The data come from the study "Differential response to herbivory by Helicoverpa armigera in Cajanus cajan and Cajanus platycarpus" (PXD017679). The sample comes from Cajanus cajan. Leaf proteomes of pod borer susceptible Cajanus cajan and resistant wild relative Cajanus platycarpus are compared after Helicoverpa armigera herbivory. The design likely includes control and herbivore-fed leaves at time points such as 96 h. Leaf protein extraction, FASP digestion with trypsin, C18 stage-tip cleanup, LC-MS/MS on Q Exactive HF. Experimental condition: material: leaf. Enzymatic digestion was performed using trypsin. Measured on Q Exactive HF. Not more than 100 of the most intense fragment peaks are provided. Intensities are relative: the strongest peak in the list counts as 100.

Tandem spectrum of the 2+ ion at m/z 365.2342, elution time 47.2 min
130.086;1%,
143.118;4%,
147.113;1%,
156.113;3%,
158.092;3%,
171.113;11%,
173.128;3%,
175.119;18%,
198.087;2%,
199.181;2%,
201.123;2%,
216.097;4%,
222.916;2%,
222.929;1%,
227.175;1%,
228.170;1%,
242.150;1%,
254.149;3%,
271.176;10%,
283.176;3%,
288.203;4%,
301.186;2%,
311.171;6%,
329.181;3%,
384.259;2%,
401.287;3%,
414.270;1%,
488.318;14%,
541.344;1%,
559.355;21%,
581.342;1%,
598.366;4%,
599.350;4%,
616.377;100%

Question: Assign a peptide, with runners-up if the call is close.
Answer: LGASILR (confidence 95%)

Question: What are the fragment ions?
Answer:
y1: 175.119
y2: 288.203
y3: 401.287
y4: 488.318
y5: 559.355
y6: 616.377
b2: 171.113
b3: 242.150
b4: 329.181
y1-NH3: 158.092
y2-NH3: 271.176
y3-NH3: 384.259
y5-H2O: 541.344
y6-H2O: 598.366
y6-NH3: 599.350
b4-H2O: 311.171
a2: 143.118
a4: 301.186
SI-CO internal: 173.128
GAS-H2O internal: 198.087
IL-CO internal: 199.181
SI internal: 201.123
GAS internal: 216.097
IL internal: 227.175